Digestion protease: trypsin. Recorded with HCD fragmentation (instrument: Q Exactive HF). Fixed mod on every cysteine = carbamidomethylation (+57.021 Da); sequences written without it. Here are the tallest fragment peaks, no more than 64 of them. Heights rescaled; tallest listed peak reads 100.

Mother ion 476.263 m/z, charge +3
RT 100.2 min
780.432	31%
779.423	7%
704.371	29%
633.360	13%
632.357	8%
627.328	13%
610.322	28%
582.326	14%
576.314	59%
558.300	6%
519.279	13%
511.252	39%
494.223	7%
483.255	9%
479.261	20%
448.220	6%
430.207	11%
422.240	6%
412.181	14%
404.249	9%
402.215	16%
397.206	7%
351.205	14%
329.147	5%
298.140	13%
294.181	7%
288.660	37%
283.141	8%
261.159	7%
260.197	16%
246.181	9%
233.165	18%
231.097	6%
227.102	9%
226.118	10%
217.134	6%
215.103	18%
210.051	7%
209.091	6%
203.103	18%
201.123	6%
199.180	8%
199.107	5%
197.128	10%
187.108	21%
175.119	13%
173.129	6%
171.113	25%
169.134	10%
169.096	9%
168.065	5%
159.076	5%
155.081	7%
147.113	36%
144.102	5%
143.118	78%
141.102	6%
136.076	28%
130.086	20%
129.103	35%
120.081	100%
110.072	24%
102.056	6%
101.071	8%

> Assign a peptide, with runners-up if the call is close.
1. VPAENVLGAPGAGFK: 99%

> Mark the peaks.
147.113 → y1
294.181 → y2
351.205 → y3
422.240 → y4
479.261 → y5
576.314 → y6
288.660 → y6(2+)
704.371 → y8
197.128 → b2
397.206 → b4
511.252 → b5
610.322 → b6
780.432 → b8
129.103 → y1-18
130.086 → y1-17
494.223 → b5-17
169.134 → a2
483.255 → a5
582.326 → a6
141.102 → internal-PA-28
143.118 → internal-LG-28
155.081 → internal-PG
169.096 → internal-PA
171.113 → internal-LG
226.118 → internal-GAP
283.141 → internal-GAPG
298.140 → internal-PAE
412.181 → internal-PAEN
430.207 → internal-PGAGF
102.056 → E immonium
120.081 → F immonium

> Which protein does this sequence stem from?
Probable medium-chain specific acyl-CoA dehydrogenase 10, mitochondrial (acdh-10, Q22347, Caenorhabditis elegans), residues 247 to 261.